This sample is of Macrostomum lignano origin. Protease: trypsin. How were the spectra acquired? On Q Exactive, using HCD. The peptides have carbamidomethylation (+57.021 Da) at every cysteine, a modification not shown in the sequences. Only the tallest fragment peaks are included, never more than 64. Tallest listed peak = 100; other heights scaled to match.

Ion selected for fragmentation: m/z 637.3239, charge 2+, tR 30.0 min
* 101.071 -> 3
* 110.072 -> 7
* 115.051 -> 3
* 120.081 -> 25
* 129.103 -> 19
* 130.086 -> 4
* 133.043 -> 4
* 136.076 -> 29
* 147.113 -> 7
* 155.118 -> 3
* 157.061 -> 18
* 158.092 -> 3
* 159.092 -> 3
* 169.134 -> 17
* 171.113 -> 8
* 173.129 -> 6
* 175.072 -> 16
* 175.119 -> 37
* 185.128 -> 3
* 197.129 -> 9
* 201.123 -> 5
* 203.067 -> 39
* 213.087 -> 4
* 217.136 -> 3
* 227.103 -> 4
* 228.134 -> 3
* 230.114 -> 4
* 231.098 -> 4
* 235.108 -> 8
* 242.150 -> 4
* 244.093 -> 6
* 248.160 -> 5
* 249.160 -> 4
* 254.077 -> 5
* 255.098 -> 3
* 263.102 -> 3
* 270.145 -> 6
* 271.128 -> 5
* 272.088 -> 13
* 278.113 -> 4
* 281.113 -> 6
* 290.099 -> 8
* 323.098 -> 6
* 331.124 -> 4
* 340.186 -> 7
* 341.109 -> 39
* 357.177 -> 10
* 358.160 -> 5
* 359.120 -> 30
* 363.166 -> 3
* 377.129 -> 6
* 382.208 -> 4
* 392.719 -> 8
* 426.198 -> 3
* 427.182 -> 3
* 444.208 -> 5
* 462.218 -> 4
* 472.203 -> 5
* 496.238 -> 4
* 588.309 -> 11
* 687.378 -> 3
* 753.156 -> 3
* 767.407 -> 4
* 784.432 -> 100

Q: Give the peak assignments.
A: y7 (784.432), b2 (203.067), y1 (175.119), b4-H2O (359.120), PV-CO internal (169.134), a2 (175.072), b3-H2O (272.088), y5 (588.309), PV internal (197.129), b3 (290.099), y7²⁺ (392.719), VA internal (171.113), SI-CO internal (173.129), b4 (377.129), SI internal (201.123), b5-H2O (472.203), PVAN internal (382.208), y7-NH3 (767.407), y1-NH3 (158.092), y6 (687.378), NI internal (228.134)

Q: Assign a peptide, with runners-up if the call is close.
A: {"SDSSIPVANIDR": "99%"}

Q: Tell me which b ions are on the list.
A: b2, b3 and b4.

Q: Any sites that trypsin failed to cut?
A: No.